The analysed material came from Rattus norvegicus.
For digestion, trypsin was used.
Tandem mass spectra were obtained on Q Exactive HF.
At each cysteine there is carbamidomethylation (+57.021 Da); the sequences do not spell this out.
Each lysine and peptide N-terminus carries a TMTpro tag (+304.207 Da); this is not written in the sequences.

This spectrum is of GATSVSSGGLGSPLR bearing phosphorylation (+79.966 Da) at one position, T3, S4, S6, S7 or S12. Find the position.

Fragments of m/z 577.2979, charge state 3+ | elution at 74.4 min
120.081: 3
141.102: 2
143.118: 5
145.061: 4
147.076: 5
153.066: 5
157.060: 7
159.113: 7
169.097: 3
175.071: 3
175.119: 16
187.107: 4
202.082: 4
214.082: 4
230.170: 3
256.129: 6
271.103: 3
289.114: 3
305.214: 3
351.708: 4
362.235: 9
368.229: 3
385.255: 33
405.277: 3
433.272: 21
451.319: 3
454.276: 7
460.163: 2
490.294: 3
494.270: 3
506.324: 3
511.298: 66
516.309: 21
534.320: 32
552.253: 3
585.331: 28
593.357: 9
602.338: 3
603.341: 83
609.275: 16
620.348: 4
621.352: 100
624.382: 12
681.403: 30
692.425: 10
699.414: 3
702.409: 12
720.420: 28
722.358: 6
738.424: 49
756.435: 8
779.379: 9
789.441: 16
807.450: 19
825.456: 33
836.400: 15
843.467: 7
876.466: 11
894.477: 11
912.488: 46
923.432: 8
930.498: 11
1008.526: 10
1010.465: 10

Compatible with y5 at 609.275, y8 at 836.400 and b7 at 894.477: S12. Not compatible: S7. The assignment to S12 agrees with y5 at 609.275, b6 at 807.450 and y8 at 836.400, while the assignment to S6 does not. ion(s): b4 at 621.352, b5 at 720.420 and b6 at 807.450 | fits: S12 | does not fit: S4. The modification sits at S12, so the peptide is GATSVSSGGLGS(+79.97)PLR.

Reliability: 0.99
Peak assignments:
internal-SG: 145.061
internal-SS-CO: 147.076
internal-SS-H2O: 157.060
internal-SV-CO: 159.113
internal-SV-H2O: 169.097
internal-SS: 175.071
y1: 175.119
internal-SV: 187.107
internal-SGG: 202.082
internal-SSGG: 289.114
cleaved tag: 305.214
b1: 362.235
y3-NH3: 368.229
y3: 385.255
a2: 405.277
b2: 433.272
y4-H3PO4: 454.276
a3: 506.324
y5-H3PO4: 511.298
b3-H2O: 516.309
b3: 534.320
y4: 552.253
a4: 593.357
b4-H2O: 603.341
y5: 609.275
b4: 621.352
y6-H3PO4: 624.382
y7-H3PO4: 681.403
a5: 692.425
b5-H2O: 702.409
b5: 720.420
y6: 722.358
y8-H3PO4: 738.424
y7: 779.379
b6-H2O: 789.441
b6: 807.450
y9-H3PO4: 825.456
y8: 836.400
b7-H2O: 876.466
b7: 894.477
y10-H3PO4: 912.488
y9: 923.432
b9: 1008.526
y10: 1010.465